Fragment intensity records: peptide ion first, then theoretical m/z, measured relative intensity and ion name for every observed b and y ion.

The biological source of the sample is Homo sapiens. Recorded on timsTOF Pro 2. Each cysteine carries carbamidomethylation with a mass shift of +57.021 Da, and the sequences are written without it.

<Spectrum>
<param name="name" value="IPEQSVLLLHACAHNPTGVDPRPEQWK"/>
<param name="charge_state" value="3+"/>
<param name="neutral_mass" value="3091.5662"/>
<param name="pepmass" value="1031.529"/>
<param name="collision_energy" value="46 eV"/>
<peaks>
  <pt x="333.192" RelativeIntensity="0.11" assignment="y2"/>
  <pt x="340.187" RelativeIntensity="0.25" assignment="b3"/>
  <pt x="468.245" RelativeIntensity="0.15" assignment="b4"/>
  <pt x="470.754" RelativeIntensity="0.27" assignment="y7^2"/>
  <pt x="555.277" RelativeIntensity="0.17" assignment="b5"/>
  <pt x="654.346" RelativeIntensity="0.16" assignment="b6"/>
  <pt x="681.366" RelativeIntensity="0.19" assignment="b12^2"/>
  <pt x="687.346" RelativeIntensity="0.10" assignment="y5"/>
  <pt x="705.362" RelativeIntensity="0.11" assignment="y12^2"/>
  <pt x="762.384" RelativeIntensity="0.19" assignment="y13^2"/>
  <pt x="767.430" RelativeIntensity="0.32" assignment="b7"/>
  <pt x="785.414" RelativeIntensity="0.23" assignment="b14^2"/>
  <pt x="830.913" RelativeIntensity="0.11" assignment="y14^2"/>
  <pt x="842.435" RelativeIntensity="0.32" assignment="b15^2"/>
  <pt x="843.447" RelativeIntensity="0.23" assignment="y6"/>
  <pt x="880.514" RelativeIntensity="0.30" assignment="b8"/>
  <pt x="890.962" RelativeIntensity="0.13" assignment="b16^2"/>
  <pt x="940.500" RelativeIntensity="1.00" assignment="y7"/>
  <pt x="941.486" RelativeIntensity="0.23" assignment="b17^2"/>
  <pt x="946.447" RelativeIntensity="0.20" assignment="y16^2"/>
  <pt x="981.966" RelativeIntensity="0.37" assignment="y17^2"/>
  <pt x="993.598" RelativeIntensity="0.19" assignment="b9"/>
  <pt x="1019.531" RelativeIntensity="0.27" assignment="b19^2"/>
  <pt x="1050.495" RelativeIntensity="0.21" assignment="y18^2"/>
  <pt x="1055.527" RelativeIntensity="0.14" assignment="y8"/>
  <pt x="1077.044" RelativeIntensity="0.42" assignment="b20^2"/>
  <pt x="1107.037" RelativeIntensity="0.29" assignment="y19^2"/>
  <pt x="1163.579" RelativeIntensity="0.18" assignment="y20^2"/>
  <pt x="1201.694" RelativeIntensity="0.18" assignment="b11"/>
  <pt x="1203.621" RelativeIntensity="0.14" assignment="b22^2"/>
  <pt x="1211.617" RelativeIntensity="0.17" assignment="y10"/>
  <pt x="1220.121" RelativeIntensity="0.17" assignment="y21^2"/>
  <pt x="1269.655" RelativeIntensity="0.10" assignment="y22^2"/>
  <pt x="1313.171" RelativeIntensity="0.12" assignment="y23^2"/>
  <pt x="1361.725" RelativeIntensity="0.14" assignment="b12"/>
  <pt x="1409.717" RelativeIntensity="0.16" assignment="y12"/>
  <pt x="1441.722" RelativeIntensity="0.21" assignment="y25^2"/>
  <pt x="1490.248" RelativeIntensity="0.15" assignment="y26^2"/>
  <pt x="1523.760" RelativeIntensity="0.13" assignment="y13"/>
</peaks>
</Spectrum>

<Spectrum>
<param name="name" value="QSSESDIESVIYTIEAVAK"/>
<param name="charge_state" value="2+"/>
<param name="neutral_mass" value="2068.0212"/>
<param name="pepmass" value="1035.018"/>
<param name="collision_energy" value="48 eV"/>
<peaks>
  <pt x="303.130" RelativeIntensity="0.42" assignment="b3"/>
  <pt x="317.218" RelativeIntensity="0.42" assignment="y3"/>
  <pt x="388.255" RelativeIntensity="0.54" assignment="y4"/>
  <pt x="432.173" RelativeIntensity="0.33" assignment="b4"/>
  <pt x="517.298" RelativeIntensity="0.36" assignment="y5"/>
  <pt x="519.205" RelativeIntensity="0.38" assignment="b5"/>
  <pt x="630.382" RelativeIntensity="0.25" assignment="y6"/>
  <pt x="634.231" RelativeIntensity="0.59" assignment="b6"/>
  <pt x="731.430" RelativeIntensity="0.32" assignment="y7"/>
  <pt x="747.316" RelativeIntensity="0.27" assignment="b7"/>
  <pt x="876.358" RelativeIntensity="0.24" assignment="b8"/>
  <pt x="894.493" RelativeIntensity="0.74" assignment="y8"/>
  <pt x="963.390" RelativeIntensity="0.31" assignment="b9"/>
  <pt x="1007.577" RelativeIntensity="1.00" assignment="y9"/>
  <pt x="1193.678" RelativeIntensity="0.22" assignment="y11"/>
  <pt x="1322.720" RelativeIntensity="0.22" assignment="y12"/>
  <pt x="1435.804" RelativeIntensity="0.23" assignment="y13"/>
  <pt x="1637.863" RelativeIntensity="0.07" assignment="y15"/>
</peaks>
</Spectrum>

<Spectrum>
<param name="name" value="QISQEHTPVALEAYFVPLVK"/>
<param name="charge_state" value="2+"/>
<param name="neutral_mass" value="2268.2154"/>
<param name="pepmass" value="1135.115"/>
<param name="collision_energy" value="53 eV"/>
<peaks>
  <pt x="456.318" RelativeIntensity="1.00" assignment="y4"/>
  <pt x="586.283" RelativeIntensity="0.37" assignment="b5"/>
  <pt x="702.455" RelativeIntensity="0.88" assignment="y6"/>
  <pt x="723.342" RelativeIntensity="0.06" assignment="b6"/>
  <pt x="824.390" RelativeIntensity="0.63" assignment="b7"/>
  <pt x="865.518" RelativeIntensity="0.68" assignment="y7"/>
  <pt x="1020.511" RelativeIntensity="0.25" assignment="b9"/>
  <pt x="1065.598" RelativeIntensity="0.35" assignment="y9"/>
  <pt x="1091.548" RelativeIntensity="0.29" assignment="b10"/>
</peaks>
</Spectrum>

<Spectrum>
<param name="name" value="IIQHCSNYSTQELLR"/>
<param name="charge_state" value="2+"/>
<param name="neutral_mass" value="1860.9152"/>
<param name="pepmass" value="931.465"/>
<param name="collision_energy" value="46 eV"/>
<peaks>
  <pt x="227.175" RelativeIntensity="0.19" assignment="b2"/>
  <pt x="288.203" RelativeIntensity="0.24" assignment="y2"/>
  <pt x="355.234" RelativeIntensity="0.56" assignment="b3"/>
  <pt x="401.287" RelativeIntensity="0.35" assignment="y3"/>
  <pt x="492.293" RelativeIntensity="0.65" assignment="b4"/>
  <pt x="530.330" RelativeIntensity="0.65" assignment="y4"/>
  <pt x="652.324" RelativeIntensity="0.68" assignment="b5"/>
  <pt x="658.388" RelativeIntensity="0.13" assignment="y5"/>
  <pt x="739.356" RelativeIntensity="0.20" assignment="b6"/>
  <pt x="759.436" RelativeIntensity="0.35" assignment="y6"/>
  <pt x="846.468" RelativeIntensity="1.00" assignment="y7"/>
  <pt x="853.398" RelativeIntensity="0.28" assignment="b7"/>
  <pt x="1009.531" RelativeIntensity="0.64" assignment="y8"/>
  <pt x="1016.462" RelativeIntensity="0.10" assignment="b8"/>
  <pt x="1103.494" RelativeIntensity="0.14" assignment="b9"/>
  <pt x="1123.574" RelativeIntensity="0.25" assignment="y9"/>
  <pt x="1210.606" RelativeIntensity="0.47" assignment="y10"/>
  <pt x="1332.600" RelativeIntensity="0.47" assignment="b11"/>
  <pt x="1370.637" RelativeIntensity="0.42" assignment="y11"/>
  <pt x="1507.696" RelativeIntensity="0.11" assignment="y12"/>
</peaks>
</Spectrum>

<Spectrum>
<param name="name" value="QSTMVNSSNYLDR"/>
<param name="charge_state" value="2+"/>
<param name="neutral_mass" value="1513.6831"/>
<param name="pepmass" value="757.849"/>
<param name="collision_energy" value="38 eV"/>
<peaks>
  <pt x="317.146" RelativeIntensity="0.37" assignment="b3"/>
  <pt x="566.293" RelativeIntensity="0.90" assignment="y4"/>
  <pt x="661.297" RelativeIntensity="0.56" assignment="b6"/>
  <pt x="680.336" RelativeIntensity="0.57" assignment="y5"/>
  <pt x="854.400" RelativeIntensity="1.00" assignment="y7"/>
  <pt x="968.443" RelativeIntensity="0.99" assignment="y8"/>
  <pt x="1067.512" RelativeIntensity="0.80" assignment="y9"/>
  <pt x="1198.552" RelativeIntensity="0.18" assignment="y10"/>
  <pt x="1299.600" RelativeIntensity="0.62" assignment="y11"/>
</peaks>
</Spectrum>

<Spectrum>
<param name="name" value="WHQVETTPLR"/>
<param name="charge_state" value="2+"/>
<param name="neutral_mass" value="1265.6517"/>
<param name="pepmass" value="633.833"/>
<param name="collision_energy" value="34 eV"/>
<peaks>
  <pt x="324.146" RelativeIntensity="0.61" assignment="b2"/>
  <pt x="452.204" RelativeIntensity="0.79" assignment="b3"/>
  <pt x="486.303" RelativeIntensity="1.00" assignment="y4"/>
  <pt x="587.351" RelativeIntensity="0.89" assignment="y5"/>
  <pt x="680.315" RelativeIntensity="0.93" assignment="b5"/>
  <pt x="716.394" RelativeIntensity="0.96" assignment="y6"/>
  <pt x="781.363" RelativeIntensity="0.57" assignment="b6"/>
  <pt x="815.462" RelativeIntensity="0.63" assignment="y7"/>
  <pt x="882.410" RelativeIntensity="0.49" assignment="b7"/>
  <pt x="943.521" RelativeIntensity="0.90" assignment="y8"/>
  <pt x="1080.580" RelativeIntensity="0.45" assignment="y9"/>
</peaks>
</Spectrum>

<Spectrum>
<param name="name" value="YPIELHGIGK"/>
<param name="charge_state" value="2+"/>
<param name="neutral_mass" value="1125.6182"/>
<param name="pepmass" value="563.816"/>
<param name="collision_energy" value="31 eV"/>
<peaks>
  <pt x="503.250" RelativeIntensity="0.47" assignment="b4"/>
  <pt x="511.299" RelativeIntensity="0.84" assignment="y5"/>
  <pt x="616.334" RelativeIntensity="0.72" assignment="b5"/>
  <pt x="624.383" RelativeIntensity="0.49" assignment="y6"/>
  <pt x="753.425" RelativeIntensity="1.00" assignment="y7"/>
  <pt x="866.509" RelativeIntensity="0.44" assignment="y8"/>
  <pt x="963.562" RelativeIntensity="0.50" assignment="y9"/>
</peaks>
</Spectrum>

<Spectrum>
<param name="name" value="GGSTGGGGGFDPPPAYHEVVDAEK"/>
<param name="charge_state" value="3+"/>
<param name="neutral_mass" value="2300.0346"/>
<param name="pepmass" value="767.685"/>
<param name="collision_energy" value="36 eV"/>
<peaks>
  <pt x="531.216" RelativeIntensity="0.13" assignment="b8"/>
  <pt x="561.288" RelativeIntensity="0.39" assignment="y5"/>
  <pt x="629.309" RelativeIntensity="0.93" assignment="y11^2"/>
  <pt x="660.356" RelativeIntensity="0.37" assignment="y6"/>
  <pt x="677.836" RelativeIntensity="0.23" assignment="y12^2"/>
  <pt x="726.362" RelativeIntensity="0.48" assignment="y13^2"/>
  <pt x="735.306" RelativeIntensity="0.28" assignment="b10"/>
  <pt x="783.875" RelativeIntensity="1.00" assignment="y14^2"/>
  <pt x="789.399" RelativeIntensity="0.42" assignment="y7"/>
  <pt x="850.333" RelativeIntensity="0.75" assignment="b11"/>
  <pt x="857.410" RelativeIntensity="0.37" assignment="y15^2"/>
  <pt x="914.431" RelativeIntensity="0.21" assignment="y17^2"/>
  <pt x="947.385" RelativeIntensity="0.52" assignment="b12"/>
  <pt x="971.453" RelativeIntensity="0.38" assignment="y19^2"/>
  <pt x="999.963" RelativeIntensity="0.44" assignment="y20^2"/>
  <pt x="1160.558" RelativeIntensity="0.37" assignment="y10"/>
  <pt x="1257.611" RelativeIntensity="0.21" assignment="y11"/>
</peaks>
</Spectrum>

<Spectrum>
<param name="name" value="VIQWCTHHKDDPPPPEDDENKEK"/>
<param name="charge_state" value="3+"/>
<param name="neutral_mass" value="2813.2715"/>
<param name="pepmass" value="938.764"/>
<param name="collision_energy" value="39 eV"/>
<peaks>
  <pt x="341.218" RelativeIntensity="0.48" assignment="b3"/>
  <pt x="518.293" RelativeIntensity="0.56" assignment="y4"/>
  <pt x="600.773" RelativeIntensity="0.61" assignment="y10^2"/>
  <pt x="647.336" RelativeIntensity="0.49" assignment="y5"/>
  <pt x="653.311" RelativeIntensity="0.57" assignment="b10^2"/>
  <pt x="697.825" RelativeIntensity="0.49" assignment="y12^2"/>
  <pt x="710.825" RelativeIntensity="1.00" assignment="b11^2"/>
  <pt x="759.351" RelativeIntensity="0.27" assignment="b12^2"/>
  <pt x="762.363" RelativeIntensity="0.50" assignment="y6"/>
  <pt x="807.878" RelativeIntensity="0.55" assignment="b13^2"/>
  <pt x="877.390" RelativeIntensity="0.33" assignment="y7"/>
  <pt x="945.429" RelativeIntensity="0.78" assignment="y16^2"/>
  <pt x="1026.965" RelativeIntensity="0.57" assignment="b17^2"/>
  <pt x="1064.483" RelativeIntensity="0.22" assignment="y18^2"/>
  <pt x="1103.485" RelativeIntensity="0.19" assignment="y9"/>
  <pt x="1297.591" RelativeIntensity="0.45" assignment="y11"/>
  <pt x="1305.616" RelativeIntensity="0.33" assignment="b10"/>
  <pt x="1420.643" RelativeIntensity="0.17" assignment="b11"/>
</peaks>
</Spectrum>